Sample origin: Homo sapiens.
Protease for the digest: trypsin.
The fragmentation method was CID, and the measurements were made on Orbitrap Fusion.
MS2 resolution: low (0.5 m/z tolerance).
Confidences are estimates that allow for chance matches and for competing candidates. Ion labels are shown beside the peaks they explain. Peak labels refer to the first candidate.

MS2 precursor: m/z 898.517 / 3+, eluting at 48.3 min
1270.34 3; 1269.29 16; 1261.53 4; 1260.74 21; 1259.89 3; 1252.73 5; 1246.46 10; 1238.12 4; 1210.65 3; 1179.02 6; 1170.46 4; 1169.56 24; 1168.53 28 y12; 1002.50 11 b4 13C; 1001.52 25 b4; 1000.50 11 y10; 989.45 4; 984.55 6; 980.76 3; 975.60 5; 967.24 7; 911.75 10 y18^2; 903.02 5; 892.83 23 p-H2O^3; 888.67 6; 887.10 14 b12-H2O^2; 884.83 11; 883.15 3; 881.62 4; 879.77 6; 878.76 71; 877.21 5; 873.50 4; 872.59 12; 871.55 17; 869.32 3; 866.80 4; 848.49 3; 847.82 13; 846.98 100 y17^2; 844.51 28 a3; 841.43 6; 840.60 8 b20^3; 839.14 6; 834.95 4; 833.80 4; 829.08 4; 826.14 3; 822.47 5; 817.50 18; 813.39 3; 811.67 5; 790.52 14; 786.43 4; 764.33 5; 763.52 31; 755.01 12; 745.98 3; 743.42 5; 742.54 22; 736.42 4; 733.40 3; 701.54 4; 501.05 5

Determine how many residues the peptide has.
21 residues in total.

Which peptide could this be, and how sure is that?
1. [TMT6plex]-K[TMT6plex]REEAPSLRPAPPPISGGGYR [0.99]

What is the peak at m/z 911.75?
The ion at m/z 911.75 is y18^2, corresponding to the last 18 residues (EAPSLRPAPPPISGGGYR), charge 2+.